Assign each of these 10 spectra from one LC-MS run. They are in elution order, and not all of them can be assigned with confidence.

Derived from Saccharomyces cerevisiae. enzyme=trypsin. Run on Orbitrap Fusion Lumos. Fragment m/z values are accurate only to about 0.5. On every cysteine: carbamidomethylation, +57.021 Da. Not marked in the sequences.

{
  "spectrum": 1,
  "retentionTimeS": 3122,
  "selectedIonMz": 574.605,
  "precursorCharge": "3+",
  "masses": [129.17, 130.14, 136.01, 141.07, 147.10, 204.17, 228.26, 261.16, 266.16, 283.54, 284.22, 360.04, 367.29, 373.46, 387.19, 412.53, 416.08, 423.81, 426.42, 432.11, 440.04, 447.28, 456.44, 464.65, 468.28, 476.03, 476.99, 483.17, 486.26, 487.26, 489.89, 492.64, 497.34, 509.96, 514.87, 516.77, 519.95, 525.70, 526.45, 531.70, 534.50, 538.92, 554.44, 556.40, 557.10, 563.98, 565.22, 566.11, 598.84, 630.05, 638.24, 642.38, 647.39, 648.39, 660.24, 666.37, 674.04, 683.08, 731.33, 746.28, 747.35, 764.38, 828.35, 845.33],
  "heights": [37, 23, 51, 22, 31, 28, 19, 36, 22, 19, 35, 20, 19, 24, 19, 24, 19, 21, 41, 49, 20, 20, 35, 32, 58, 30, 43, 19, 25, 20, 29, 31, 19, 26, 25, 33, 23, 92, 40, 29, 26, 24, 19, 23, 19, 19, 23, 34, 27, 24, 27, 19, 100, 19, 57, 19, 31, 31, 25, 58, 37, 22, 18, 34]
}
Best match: IRS[Phospho]EPTLNASSSDHK (high)
Measured neutral mass: 1720.793 Da
Fragment ions: y1 = 147.10 | y2-18 = 266.16 | b4^2 or b5-98^2 = 283.54 | y2 = 284.22 | b8-98^2 = 447.28 | y4 = 486.26 | b9^2 = 531.70 | b5-98 = 565.22 | b4 = 566.11 | y6 = 660.24 | b6-98 = 666.37 | y7 = 731.33 | b6-18 = 746.28 | b6-18 M+1 = 747.35 | b6 = 764.38 | y8-17 = 828.35 | y8 = 845.33

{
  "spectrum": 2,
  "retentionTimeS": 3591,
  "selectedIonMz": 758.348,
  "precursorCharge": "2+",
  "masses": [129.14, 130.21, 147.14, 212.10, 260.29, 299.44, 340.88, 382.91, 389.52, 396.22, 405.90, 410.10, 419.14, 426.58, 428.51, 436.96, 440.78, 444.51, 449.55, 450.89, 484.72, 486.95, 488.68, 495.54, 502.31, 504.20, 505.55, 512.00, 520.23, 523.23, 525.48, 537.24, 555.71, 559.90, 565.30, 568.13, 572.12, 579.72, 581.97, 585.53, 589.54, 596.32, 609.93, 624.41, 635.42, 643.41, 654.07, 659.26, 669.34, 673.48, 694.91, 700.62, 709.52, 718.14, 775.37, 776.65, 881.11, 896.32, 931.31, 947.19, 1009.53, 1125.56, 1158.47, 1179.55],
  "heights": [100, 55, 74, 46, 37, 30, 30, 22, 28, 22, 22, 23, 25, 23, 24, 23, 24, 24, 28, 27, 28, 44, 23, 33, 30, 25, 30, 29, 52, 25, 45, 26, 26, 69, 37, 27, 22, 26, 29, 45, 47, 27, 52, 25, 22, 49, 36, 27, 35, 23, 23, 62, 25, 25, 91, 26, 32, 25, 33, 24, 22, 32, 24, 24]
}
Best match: KTQESS[Phospho]PSAEMIK (low) / KTQES[Phospho]SPSAEMIK (very low) / KT[Phospho]QESSPSAEMIK (very low)
Measured neutral mass: 1514.681 Da
Fragment ions (best match): y1-18 = 129.14 | y1 = 147.14 | b2-18 = 212.10 | y2 = 260.29 | y4 = 520.23 | y10^2 or b11-98^2 = 579.72 | b6-98 = 643.41 | p-98^2 = 709.52 | y7 = 775.37 | y9-98 = 931.31 | b10 = 1125.56 | y10 or b11-98 = 1158.47

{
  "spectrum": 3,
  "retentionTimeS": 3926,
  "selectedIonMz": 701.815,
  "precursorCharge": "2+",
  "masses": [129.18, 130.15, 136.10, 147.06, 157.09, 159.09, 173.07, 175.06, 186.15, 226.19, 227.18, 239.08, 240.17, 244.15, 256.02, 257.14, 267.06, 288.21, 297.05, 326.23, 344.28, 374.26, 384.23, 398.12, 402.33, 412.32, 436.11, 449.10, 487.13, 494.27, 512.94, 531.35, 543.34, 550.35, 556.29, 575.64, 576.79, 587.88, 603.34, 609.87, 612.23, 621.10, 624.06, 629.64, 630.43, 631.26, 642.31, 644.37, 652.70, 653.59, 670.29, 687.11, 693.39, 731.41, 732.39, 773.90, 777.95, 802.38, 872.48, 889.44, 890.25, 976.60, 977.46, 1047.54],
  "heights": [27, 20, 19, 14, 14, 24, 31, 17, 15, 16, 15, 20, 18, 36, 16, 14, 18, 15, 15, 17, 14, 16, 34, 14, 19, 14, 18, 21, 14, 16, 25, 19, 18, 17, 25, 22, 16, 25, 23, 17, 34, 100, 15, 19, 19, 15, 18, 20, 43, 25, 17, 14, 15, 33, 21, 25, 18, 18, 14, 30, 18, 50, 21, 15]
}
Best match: TS[Phospho]SASSASLEGTPK (low) / T[Phospho]SSASSASLEGTPK (low) / TSS[Phospho]ASSASLEGTPK (very low)
Measured neutral mass: 1401.615 Da
Fragment ions (best match): y1-18 = 129.18 | y1 = 147.06 | y2-18 = 226.19 | y2 = 244.15 | y4-18 = 384.23 | y4 = 402.33 | y5 = 531.35 | y6 = 644.37 | p-98^2 = 652.70 | y7 = 731.41 | y8 = 802.38 | y9-17 or b9 = 872.48 | y9 = 889.44 | y9 M+1 = 890.25 | y10 = 976.60 | y10 M+1 = 977.46 | y11 = 1047.54

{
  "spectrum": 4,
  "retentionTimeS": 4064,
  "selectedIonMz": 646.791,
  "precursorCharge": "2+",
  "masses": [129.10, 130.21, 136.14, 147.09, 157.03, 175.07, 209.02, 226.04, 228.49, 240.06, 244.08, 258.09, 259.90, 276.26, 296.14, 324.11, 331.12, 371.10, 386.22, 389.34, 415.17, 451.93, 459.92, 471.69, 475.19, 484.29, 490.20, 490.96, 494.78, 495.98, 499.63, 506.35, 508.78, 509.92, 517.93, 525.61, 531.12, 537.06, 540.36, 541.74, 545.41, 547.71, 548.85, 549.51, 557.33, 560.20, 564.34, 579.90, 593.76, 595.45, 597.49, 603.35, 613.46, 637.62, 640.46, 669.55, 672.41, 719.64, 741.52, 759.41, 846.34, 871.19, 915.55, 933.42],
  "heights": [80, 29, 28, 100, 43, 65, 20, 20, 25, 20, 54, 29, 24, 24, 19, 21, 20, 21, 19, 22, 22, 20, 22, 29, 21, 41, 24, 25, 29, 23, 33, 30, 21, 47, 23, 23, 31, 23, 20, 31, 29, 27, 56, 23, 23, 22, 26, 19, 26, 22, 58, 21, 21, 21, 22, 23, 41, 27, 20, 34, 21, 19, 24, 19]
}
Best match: SSSSSSS[Phospho]ITLEK (medium) / SSSSSS[Phospho]SITLEK (very low)
Measured neutral mass: 1291.567 Da
Fragment ions (best match): y1-18 = 129.10 | y1 or a2 = 147.09 | b2-18 = 157.03 | b2 = 175.07 | b3-18 = 244.08 | y2 = 276.26 | b4-18 = 331.12 | y3 = 389.34 | y4 = 490.20 | p-98^2 = 597.49 | y5 = 603.35 | y6-98 = 672.41 | y7-98 = 759.41 | y8-98 = 846.34 | y9-98 = 933.42

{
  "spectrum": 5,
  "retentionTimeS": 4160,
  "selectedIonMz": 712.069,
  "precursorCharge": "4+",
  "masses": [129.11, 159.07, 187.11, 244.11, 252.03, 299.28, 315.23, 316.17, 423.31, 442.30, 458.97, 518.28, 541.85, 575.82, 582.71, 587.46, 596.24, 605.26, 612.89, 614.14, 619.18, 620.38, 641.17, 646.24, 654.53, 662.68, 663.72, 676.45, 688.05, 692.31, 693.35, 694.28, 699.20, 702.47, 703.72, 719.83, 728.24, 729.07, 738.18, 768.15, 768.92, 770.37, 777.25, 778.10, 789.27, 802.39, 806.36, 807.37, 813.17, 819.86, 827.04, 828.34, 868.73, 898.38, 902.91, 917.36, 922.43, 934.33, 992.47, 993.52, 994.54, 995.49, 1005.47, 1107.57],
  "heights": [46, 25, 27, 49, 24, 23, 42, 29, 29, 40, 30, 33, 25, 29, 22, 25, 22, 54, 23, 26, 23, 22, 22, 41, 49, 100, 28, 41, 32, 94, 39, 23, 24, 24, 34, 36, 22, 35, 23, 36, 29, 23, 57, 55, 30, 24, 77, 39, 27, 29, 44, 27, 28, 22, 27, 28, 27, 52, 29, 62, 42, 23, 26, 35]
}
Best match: TTHT[Phospho]PNRSS[Phospho]PLSNVTSAQNSSSQQR (low) / TTHT[Phospho]PNRS[Phospho]SPLSNVTSAQNSSSQQR (very low) / T[Phospho]THTPNRSS[Phospho]PLSNVTSAQNSSSQQR (very low) / TT[Phospho]HTPNRSS[Phospho]PLSNVTSAQNSSSQQR (very low)
Measured neutral mass: 2844.247 Da
Fragment ions (best match): y4 = 518.28 | y5 = 605.26 | p-98^4 = 688.05 | y6 = 692.31 | y6 M+1 = 693.35 | y13^2 = 703.72 | b13-98^2 = 728.24 | b13^2 = 777.25 | y7 = 806.36 | y7 M+1 = 807.37 | b14^2 = 827.04 | b15-98^2 = 828.34 | y8-17 = 917.36 | y8 = 934.33 | y9 = 1005.47

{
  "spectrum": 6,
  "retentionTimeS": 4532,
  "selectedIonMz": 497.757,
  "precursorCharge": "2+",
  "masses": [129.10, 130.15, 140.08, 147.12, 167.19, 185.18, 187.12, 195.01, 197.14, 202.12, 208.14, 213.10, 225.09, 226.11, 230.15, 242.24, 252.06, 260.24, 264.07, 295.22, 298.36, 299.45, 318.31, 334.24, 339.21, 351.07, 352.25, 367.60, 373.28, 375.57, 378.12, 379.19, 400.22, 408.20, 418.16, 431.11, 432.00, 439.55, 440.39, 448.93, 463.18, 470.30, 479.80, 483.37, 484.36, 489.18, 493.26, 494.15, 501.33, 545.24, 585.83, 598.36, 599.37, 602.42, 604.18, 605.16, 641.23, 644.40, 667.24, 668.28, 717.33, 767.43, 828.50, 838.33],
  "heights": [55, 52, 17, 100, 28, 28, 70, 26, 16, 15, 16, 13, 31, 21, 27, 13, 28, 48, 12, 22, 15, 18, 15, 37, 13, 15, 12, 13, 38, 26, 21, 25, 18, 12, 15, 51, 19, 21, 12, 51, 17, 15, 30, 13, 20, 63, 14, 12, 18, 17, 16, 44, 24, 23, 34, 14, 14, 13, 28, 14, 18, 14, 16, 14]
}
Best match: QTS[Phospho]PQLLK (high)
Measured neutral mass: 993.499 Da
Fragment ions: y1-18 = 129.10 | y1 = 147.12 | a2 = 202.12 | b2-17 = 213.10 | b2 = 230.15 | y2 = 260.24 | y6-98^2 = 334.24 | y3 = 373.28 | b3-18 = 379.19 | p-98^2 = 448.93 | y4-17 = 484.36 | y4 = 501.33 | y5 = 598.36 | b5-18 = 604.18 | b6-18 = 717.33

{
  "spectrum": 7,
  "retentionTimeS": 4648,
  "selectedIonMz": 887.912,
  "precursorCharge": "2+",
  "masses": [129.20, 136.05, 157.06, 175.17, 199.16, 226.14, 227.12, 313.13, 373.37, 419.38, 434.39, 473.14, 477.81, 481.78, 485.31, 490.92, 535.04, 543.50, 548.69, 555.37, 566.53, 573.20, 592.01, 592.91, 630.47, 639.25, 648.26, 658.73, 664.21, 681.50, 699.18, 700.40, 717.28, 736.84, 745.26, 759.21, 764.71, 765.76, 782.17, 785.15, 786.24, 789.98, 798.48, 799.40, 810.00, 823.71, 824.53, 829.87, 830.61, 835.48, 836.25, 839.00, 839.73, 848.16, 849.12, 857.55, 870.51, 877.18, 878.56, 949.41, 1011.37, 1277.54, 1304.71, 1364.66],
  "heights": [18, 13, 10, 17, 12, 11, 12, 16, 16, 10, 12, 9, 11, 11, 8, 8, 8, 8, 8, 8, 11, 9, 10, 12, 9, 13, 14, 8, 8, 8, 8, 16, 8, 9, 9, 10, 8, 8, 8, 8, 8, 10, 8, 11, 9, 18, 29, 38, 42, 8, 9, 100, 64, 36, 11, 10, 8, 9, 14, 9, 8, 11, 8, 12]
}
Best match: RSS[Phospho]SFTETVPTEPTR (medium) / RS[Phospho]SSFTETVPTEPTR (very low) / RSSS[Phospho]FTETVPTEPTR (very low) / RSSSFTET[Phospho]VPTEPTR (very low)
Measured neutral mass: 1773.809 Da
Fragment ions (best match): a1 = 129.20 | y1-18 = 157.06 | y1 = 175.17 | b2-18 = 226.14 | b2-17 = 227.12 | b3-98 = 313.13 | y3 = 373.37 | y4-17 = 485.31 | y11-18^2 = 630.47 | b6-98 = 648.26 | y6 = 700.40 | y13-98^2 = 717.28 | y7 = 799.40 | y14^2 = 810.00 | p-98^2 = 839.00 | y11 = 1277.54 | b12-98 = 1304.71 | y12 = 1364.66

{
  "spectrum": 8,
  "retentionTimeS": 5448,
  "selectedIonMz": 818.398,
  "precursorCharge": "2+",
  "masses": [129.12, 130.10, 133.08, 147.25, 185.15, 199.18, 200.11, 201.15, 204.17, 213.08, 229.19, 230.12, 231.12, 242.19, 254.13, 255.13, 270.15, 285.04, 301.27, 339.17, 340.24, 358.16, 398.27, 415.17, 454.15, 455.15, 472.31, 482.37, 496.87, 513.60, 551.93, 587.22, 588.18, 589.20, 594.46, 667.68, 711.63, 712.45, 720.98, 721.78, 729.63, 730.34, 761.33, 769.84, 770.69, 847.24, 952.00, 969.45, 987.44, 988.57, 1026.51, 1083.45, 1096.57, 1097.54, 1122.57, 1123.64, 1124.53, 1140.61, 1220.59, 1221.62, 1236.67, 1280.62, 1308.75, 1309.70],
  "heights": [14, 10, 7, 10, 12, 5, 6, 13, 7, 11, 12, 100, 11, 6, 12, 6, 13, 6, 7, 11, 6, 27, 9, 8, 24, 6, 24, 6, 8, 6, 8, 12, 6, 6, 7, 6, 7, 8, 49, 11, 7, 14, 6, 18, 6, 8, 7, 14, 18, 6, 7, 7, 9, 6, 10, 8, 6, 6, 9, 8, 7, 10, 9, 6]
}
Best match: DIVGQTSRTVT[Phospho]PAPN (low) / DIVGQTSRT[Phospho]VTPAPN (very low) / DIVGQTS[Phospho]RTVTPAPN (very low) / DIVGQT[Phospho]SRTVTPAPN (very low)
Measured neutral mass: 1634.781 Da
Fragment ions (best match): y1 = 133.08 | a2 = 201.15 | y2-17 = 213.08 | b2 = 229.19 | y2 = 230.12 | y3 = 301.27 | y4 = 398.27 | y7-18 = 761.33 | p-98^2 = 769.84 | b11-98 = 1140.61 | b11-18 = 1220.59 | b13-98 or y12 = 1308.75

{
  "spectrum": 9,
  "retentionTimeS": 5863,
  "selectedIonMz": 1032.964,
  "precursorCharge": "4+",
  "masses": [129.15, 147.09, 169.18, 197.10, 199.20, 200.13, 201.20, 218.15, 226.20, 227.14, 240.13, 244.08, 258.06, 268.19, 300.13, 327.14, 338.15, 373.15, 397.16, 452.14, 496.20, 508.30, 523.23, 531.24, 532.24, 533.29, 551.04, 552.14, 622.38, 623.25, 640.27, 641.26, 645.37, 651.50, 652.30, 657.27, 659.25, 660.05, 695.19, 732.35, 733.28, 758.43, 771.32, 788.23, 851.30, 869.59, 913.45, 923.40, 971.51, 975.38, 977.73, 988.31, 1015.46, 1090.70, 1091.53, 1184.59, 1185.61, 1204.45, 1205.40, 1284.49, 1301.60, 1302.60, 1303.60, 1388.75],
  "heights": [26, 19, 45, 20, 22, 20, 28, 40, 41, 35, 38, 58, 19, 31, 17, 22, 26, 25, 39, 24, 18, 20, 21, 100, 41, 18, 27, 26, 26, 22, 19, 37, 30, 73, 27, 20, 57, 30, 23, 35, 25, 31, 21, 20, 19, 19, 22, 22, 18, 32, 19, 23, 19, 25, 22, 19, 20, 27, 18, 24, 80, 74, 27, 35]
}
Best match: ENEPVAEVADENKMPEDTTDVEQVASPNDNESNPSEAK (fairly high)
Measured neutral mass: 4127.827 Da
Fragment ions: y1-18 = 129.15 | y1 = 147.09 | y2-17 = 201.20 | y2 = 218.15 | b2 = 244.08 | b3 = 373.15 | b4-18 = 452.14 | y5 = 531.24 | y5 M+1 = 532.24 | b6-18 = 622.38 | b6 = 640.27 | y6 = 645.37 | y12^2 = 651.50 | y7 = 732.35 | b8-17 = 851.30 | y9 = 975.38 | y19^2 = 1015.46 | y11 = 1204.45 | y11 M+1 = 1205.40 | y12-17 = 1284.49 | y12 = 1301.60 | y12 M+1 = 1302.60 | y13 = 1388.75

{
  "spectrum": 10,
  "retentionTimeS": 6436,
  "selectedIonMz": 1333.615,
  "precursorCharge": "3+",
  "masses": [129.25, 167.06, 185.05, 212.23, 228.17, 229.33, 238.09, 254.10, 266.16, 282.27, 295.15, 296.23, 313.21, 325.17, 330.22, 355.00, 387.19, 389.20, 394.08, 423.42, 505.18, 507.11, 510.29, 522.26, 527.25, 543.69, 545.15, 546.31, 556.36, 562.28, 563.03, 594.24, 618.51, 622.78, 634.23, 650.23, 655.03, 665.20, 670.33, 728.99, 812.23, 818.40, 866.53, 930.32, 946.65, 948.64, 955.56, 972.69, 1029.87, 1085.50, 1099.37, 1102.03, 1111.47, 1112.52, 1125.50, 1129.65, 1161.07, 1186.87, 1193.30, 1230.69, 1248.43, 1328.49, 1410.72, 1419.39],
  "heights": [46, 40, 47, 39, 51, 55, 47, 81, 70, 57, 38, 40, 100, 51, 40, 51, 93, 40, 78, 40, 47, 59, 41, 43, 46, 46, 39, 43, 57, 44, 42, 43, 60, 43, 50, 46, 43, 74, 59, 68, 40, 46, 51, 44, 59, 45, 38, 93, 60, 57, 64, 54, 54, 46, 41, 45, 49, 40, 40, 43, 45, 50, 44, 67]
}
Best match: unidentified
Measured neutral mass: 3997.823 Da